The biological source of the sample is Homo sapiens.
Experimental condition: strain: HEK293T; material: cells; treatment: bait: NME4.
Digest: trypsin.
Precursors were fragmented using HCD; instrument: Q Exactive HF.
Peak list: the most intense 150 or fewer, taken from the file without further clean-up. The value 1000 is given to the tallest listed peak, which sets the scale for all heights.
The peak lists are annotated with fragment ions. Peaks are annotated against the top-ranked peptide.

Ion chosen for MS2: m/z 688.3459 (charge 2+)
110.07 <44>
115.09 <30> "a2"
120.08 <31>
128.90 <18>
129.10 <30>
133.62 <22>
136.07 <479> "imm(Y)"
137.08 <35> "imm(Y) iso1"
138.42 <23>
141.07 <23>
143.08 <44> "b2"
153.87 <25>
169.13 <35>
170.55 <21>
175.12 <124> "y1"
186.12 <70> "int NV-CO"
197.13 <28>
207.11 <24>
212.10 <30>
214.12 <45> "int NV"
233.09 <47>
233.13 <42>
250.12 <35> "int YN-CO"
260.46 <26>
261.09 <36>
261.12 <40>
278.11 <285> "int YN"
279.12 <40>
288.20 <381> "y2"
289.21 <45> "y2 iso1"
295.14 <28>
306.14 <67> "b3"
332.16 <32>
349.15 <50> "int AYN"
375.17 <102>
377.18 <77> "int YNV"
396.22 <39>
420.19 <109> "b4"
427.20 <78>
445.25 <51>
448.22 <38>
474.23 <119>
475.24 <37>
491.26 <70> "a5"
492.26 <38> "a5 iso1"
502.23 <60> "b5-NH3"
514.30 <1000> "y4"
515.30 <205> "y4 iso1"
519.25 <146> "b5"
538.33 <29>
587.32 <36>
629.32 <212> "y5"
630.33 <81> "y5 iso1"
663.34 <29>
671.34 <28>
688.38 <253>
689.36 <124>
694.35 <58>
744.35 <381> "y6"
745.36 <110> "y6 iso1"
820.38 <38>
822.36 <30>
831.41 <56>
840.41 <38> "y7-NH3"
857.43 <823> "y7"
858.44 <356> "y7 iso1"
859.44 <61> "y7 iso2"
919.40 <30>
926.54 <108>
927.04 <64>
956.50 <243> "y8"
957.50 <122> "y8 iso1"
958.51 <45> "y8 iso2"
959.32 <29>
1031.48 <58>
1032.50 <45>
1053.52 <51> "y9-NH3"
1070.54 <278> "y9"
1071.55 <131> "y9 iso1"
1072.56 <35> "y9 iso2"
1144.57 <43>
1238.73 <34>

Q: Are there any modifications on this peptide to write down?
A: No modification to report.

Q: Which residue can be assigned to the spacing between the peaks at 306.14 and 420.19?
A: The gap equals 114.05 and corresponds to asparagine (N), which has a residue mass of 114.04.

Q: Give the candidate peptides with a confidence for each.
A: AAYNVLDDPELR
Confidence: 0.99

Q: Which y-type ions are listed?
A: y1, y2, y4, y5, y6, y7, y8 and y9.